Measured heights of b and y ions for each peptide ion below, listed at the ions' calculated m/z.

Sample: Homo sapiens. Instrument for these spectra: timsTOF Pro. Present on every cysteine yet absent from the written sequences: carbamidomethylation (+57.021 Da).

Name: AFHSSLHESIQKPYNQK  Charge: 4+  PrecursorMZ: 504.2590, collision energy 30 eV
> 275.17 [62] "y2"
> 356.17 [149] "b3"
> 389.21 [143] "y3"
> 389.22 [999] "y6^2"
> 390.69 [403] "b7^2"
> 498.73 [62] "b9^2"
> 530.24 [329] "b5"
> 552.28 [298] "y4"
> 619.30 [366] "b11^2"
> 643.32 [168] "b6"
> 649.33 [577] "y5"
> 686.35 [155] "y11^2"
> 777.43 [211] "y6"
> 780.38 [136] "b7"
> 829.93 [354] "y14^2"
> 909.42 [168] "b8"
> 996.45 [248] "b9"

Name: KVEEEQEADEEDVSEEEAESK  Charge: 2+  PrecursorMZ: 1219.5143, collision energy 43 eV
> 434.22 [999] "y4"
> 615.30 [407] "b5"
> 872.40 [851] "b7"
> 943.44 [481] "b8"
> 1251.52 [574] "y11"
> 1316.55 [574] "b11"
> 1431.58 [481] "b12"

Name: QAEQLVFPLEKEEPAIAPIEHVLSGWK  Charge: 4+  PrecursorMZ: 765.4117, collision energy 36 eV
> 329.15 [517] "b3"
> 413.73 [350] "y7^2"
> 457.20 [508] "b4"
> 478.25 [377] "y8^2"
> 534.80 [508] "y9^2"
> 570.29 [368] "b5"
> 583.32 [999] "y10^2"
> 590.33 [438] "y5"
> 618.84 [535] "y11^2"
> 669.36 [307] "b6"
> 689.40 [491] "y6"
> 706.87 [648] "b12^2"
> 759.43 [263] "y14^2"
> 771.40 [500] "b13^2"
> 823.95 [666] "y15^2"
> 826.46 [210] "y7"
> 952.52 [438] "y17^2"
> 955.50 [350] "y8"
> 1017.04 [386] "y18^2"
> 1068.58 [412] "y9"
> 1073.58 [605] "y19^2"
> 1122.11 [254] "y20^2"
> 1165.64 [324] "y10"
> 1185.62 [438] "b21^2"

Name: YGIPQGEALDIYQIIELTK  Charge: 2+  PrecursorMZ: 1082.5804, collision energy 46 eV
> 334.18 [999] "b3"
> 361.24 [987] "y3"
> 431.23 [500] "b4"
> 490.29 [309] "y4"
> 559.29 [571] "b5"
> 603.37 [666] "y5"
> 716.46 [297] "y6"
> 745.35 [500] "b7"
> 816.39 [928] "b8"
> 844.51 [119] "y7"
> 929.47 [963] "b9"
> 1007.58 [630] "y8"
> 1044.50 [333] "b10"
> 1120.66 [464] "y9"
> 1157.58 [452] "b11"
> 1235.69 [535] "y10"
> 1348.77 [583] "y11"
> 1419.81 [119] "y12"

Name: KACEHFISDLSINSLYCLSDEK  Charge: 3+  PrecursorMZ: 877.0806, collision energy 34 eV
> 276.16 [677] "y2"
> 391.18 [541] "y3"
> 443.72 [749] "b7^2"
> 544.75 [489] "b9^2"
> 557.76 [708] "y9^2"
> 591.30 [104] "y5"
> 601.29 [656] "b10^2"
> 614.78 [791] "y10^2"
> 626.27 [448] "b5"
> 644.80 [999] "b11^2"
> 671.32 [666] "y11^2"
> 701.35 [552] "b12^2"
> 751.33 [739] "y6"
> 758.37 [479] "b13^2"
> 773.34 [395] "b6"
> 801.88 [489] "b14^2"
> 858.42 [614] "b15^2"
> 872.41 [448] "y15^2"
> 886.42 [208] "b7"
> 914.39 [520] "y7"
> 939.96 [552] "b16^2"
> 973.46 [104] "b8"
> 1027.48 [468] "y8"
> 1076.51 [531] "b18^2"
> 1088.48 [437] "b9"
> 1114.51 [437] "y9"
> 1215.55 [635] "y20^2"
> 1228.55 [759] "y10"
> 1288.60 [260] "b11"
> 1341.64 [656] "y11"